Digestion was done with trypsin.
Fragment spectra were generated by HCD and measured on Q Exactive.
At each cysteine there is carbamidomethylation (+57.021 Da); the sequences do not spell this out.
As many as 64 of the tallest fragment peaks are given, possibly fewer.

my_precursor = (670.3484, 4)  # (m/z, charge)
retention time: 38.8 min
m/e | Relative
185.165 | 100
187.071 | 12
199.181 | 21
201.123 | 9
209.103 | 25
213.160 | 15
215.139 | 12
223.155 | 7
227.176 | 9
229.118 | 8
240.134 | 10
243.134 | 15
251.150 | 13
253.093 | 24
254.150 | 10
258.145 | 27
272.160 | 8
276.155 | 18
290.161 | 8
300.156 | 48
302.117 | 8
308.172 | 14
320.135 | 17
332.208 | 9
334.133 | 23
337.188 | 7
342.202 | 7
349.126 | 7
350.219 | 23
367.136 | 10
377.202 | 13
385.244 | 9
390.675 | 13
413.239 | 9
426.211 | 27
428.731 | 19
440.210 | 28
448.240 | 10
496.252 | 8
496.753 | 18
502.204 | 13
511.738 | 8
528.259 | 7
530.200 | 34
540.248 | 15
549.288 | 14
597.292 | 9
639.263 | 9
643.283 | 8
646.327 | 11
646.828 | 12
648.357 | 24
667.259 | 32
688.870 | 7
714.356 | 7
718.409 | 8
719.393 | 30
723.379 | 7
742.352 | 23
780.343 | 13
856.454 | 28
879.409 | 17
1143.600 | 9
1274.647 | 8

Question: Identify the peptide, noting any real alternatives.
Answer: VIHDNYHIIEGLMSTVHAVTATQ[Deamidated]K
Certainty: confident

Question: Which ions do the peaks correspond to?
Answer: a2 185.165 | internal EG 187.071 | internal II-CO 199.181 | internal TV 201.123 | internal HA 209.103 | b2 213.160 | internal IE-CO 215.139 | internal IH-CO 223.155 | internal II 227.176 | internal IE 243.134 | internal IH 251.150 | internal HD 253.093 | internal AVT-H2O 254.150 | y2-H2O 258.145 | internal AVT 272.160 | y2 276.155 | internal IEG 300.156 | internal VHA 308.172 | b3-H2O 332.208 | b3 350.219 | internal HDN 367.136 | y3 377.202 | internal IIEG 413.239 | y8++ 428.731 | b7++ 440.210 | y4 448.240 | b8++ 496.753 | internal NYHI 528.259 | internal HDNY 530.200 | y5 549.288 | b11++ 646.327 | b11++ 13C 646.828 | y6 648.357 | a6 714.356 | y7 719.393 | b6 742.352 | y8 856.454 | b7 879.409 | y11 1143.600 | y12 1274.647

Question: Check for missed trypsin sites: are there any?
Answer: None present.

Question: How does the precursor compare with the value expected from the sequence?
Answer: Theoretical m/z 670.3456; mass error +4.1 ppm.

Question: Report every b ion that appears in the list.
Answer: b2, b3, b6, b7, b8 and b11.

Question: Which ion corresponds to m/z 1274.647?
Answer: Peak m/z 1274.647 -> y12: the last 12 residues (MSTVHAVTATQK), charge 1+.